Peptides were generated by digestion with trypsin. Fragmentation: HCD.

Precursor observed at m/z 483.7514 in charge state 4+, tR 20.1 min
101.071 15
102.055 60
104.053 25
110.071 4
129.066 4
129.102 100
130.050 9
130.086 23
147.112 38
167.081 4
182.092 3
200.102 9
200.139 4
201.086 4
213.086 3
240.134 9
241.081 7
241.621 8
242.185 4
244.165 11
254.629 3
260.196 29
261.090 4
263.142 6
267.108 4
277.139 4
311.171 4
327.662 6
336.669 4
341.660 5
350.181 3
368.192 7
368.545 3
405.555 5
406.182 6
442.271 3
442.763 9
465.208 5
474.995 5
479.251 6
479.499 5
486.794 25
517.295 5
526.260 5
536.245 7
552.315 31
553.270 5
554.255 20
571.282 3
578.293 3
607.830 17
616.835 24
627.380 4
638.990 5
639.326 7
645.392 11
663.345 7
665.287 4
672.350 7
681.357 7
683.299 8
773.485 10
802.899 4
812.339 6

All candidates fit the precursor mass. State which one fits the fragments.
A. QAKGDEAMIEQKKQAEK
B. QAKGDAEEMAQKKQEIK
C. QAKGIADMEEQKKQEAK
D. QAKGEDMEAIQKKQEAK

QAKGDAEEMAQKKQEIK, choice B.

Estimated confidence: 99%
Ion assignments: 129.102 = y1-H2O, 102.055 = imm(E), 147.112 = y1, 552.315 = y9 2+, 260.196 = y2, 486.794 = y8 2+, 104.053 = imm(M), 616.835 = y10 2+, 130.086 = y1-NH3, 554.255 = b6-NH3, 607.830 = y10-H2O 2+, 101.071 = a1, 645.392 = y5, 773.485 = y6, 200.102 = b2, 442.763 = y7-NH3 2+, 683.299 = b7-NH3, 241.621 = b5-H2O 2+, 672.350 = y11-H2O 2+, 368.192 = b4-NH3, 681.357 = y11 2+, 406.182 = b8-H2O 2+, 812.339 = b8-NH3, 479.251 = prec-H2O 4+, 553.270 = b6-H2O, 341.660 = b7-H2O 2+, 517.295 = y4, 479.499 = prec-NH3 4+, 802.899 = y14 2+, 277.139 = b6-H2O 2+, 627.380 = y5-H2O, 200.139 = internal-AK, 201.086 = internal-AE, 311.171 = b3-NH3, 261.090 = internal-EM, 242.185 = y2-H2O, 182.092 = b2-H2O, 571.282 = b6, 368.545 = y9 3+, 442.271 = y7-H2O 2+